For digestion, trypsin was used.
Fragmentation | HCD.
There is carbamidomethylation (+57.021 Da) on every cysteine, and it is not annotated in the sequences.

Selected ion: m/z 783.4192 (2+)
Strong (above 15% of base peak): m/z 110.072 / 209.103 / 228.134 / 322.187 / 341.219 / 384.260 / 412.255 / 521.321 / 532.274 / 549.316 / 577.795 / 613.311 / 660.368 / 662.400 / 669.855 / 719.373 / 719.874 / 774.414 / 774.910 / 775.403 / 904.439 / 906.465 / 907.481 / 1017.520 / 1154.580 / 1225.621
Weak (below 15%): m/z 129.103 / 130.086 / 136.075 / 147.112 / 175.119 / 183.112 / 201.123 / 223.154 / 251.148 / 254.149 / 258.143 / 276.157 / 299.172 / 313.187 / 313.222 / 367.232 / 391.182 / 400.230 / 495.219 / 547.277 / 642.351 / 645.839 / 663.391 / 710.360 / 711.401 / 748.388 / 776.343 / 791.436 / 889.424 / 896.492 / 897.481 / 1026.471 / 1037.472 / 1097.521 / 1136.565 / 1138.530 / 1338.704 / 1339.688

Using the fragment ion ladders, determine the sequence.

For precursor m/z 783.4192 and charge 2+: neutral mass 1564.824 Da.

From a start of water plus a proton (19.018), the y ions read from the C-terminal end:
y1 147.112: +128.094 = K
y2 276.157: +129.045 = E
y3 391.182: +115.025 = D
y4 547.277: +156.095 = R
y5 660.368: +113.091 = L/I
y6 775.403: +115.035 = D
y7 904.439: +129.036 = E
y8 1017.520: +113.081 = L/I
y9 1154.580: +137.060 = H
y10 1225.621: +71.041 = A
y11 1338.704: +113.083 = L/I
From the last y ion to the intact peptide (MH+): 227.13 = maybe A + R, or L/I + N, or Q + V; order not shown

b series, reading in from the N-terminus, initial value a proton (1.007):
b ion 228.134: +227.127 = maybe A + R, or L/I + N, or Q + V; order not shown
b ion 341.219: +113.085 = L/I
b ion 412.255: +71.036 = A
b ion 549.316: +137.061 = H
b ion 662.400: +113.084 = L/I
b ion 791.436: +129.036 = E
b ion 906.465: +115.029 = D

Partial sequence: (227.127 Da)LAHLEDLRDEK. I and L are not distinguished.

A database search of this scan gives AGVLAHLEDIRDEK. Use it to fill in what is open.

- AGV: calculated 227.127, observed 227.127
Calculated mass 1564.821 Da; observed 1564.824 Da.

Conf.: 99%
Peak labels: imm H at 110.072, y1-H2O at 129.103, y1-NH3 at 130.086, y1 at 147.112, internal AH at 209.103, internal HL-CO at 223.154, b3 at 228.134, internal HL at 251.148, y2-H2O at 258.143, y2 at 276.157, a4 at 313.222, internal LAH at 322.187, b4 at 341.219, a5 at 384.260, y3 at 391.182, b5 at 412.255, internal HLED at 495.219, a6 at 521.321, y4 at 547.277, b6 at 549.316, y9²⁺ at 577.795, y10²⁺ at 613.311, y5-H2O at 642.351, b12²⁺ at 645.839, y5 at 660.368, b7 at 662.400, y11²⁺ at 669.855, b13²⁺ at 710.360, prec-H2O²⁺ at 774.414, prec-NH3²⁺ at 774.910, y6 at 775.403, b8 at 791.436, y7 at 904.439, b9 at 906.465, y8 at 1017.520, y9-H2O at 1136.565, y9 at 1154.580, y10 at 1225.621, y11 at 1338.704